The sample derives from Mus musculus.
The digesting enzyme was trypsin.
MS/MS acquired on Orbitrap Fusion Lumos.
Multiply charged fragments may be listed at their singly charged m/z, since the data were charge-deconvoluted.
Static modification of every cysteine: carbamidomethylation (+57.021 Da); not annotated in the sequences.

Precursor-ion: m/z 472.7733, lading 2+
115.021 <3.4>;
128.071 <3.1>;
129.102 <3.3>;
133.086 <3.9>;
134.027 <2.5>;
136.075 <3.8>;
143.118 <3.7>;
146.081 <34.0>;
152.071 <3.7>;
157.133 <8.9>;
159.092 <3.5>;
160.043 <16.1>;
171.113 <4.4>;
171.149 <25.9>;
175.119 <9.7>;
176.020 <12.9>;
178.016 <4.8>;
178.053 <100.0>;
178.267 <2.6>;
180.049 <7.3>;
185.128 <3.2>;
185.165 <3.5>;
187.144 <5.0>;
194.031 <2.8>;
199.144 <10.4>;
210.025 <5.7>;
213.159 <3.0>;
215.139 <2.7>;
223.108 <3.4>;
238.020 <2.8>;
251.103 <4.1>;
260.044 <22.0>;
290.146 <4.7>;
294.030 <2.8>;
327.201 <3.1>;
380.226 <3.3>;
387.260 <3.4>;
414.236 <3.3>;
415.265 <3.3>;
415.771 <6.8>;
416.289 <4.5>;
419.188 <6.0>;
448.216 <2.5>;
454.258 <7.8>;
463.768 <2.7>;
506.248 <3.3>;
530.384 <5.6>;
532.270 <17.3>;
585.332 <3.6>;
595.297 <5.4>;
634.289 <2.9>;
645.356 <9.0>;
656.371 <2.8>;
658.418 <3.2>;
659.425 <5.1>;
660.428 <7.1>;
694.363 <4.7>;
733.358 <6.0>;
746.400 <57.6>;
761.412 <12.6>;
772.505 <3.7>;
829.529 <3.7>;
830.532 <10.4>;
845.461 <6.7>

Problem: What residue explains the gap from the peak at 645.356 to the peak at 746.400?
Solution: For a gap of 101.044, the match is threonine (T), with residue mass 101.048.

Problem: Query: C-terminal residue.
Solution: R = arginine.

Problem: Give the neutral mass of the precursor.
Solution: 943.532 Da, the result of (m/z minus 1.00728) times 2.

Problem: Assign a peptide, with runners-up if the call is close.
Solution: {"VVTLLEDR": "99%"}

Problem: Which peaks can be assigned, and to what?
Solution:
y1 175.119
y2 290.146
y3 419.188
y4 532.270
y5 645.356
y6 746.400
b2 199.144
y7-H2O^2 414.236
a2 171.149
p-H2O^2 463.768

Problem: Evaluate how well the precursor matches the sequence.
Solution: The error is -1.9 ppm relative to the theoretical m/z of 472.7742.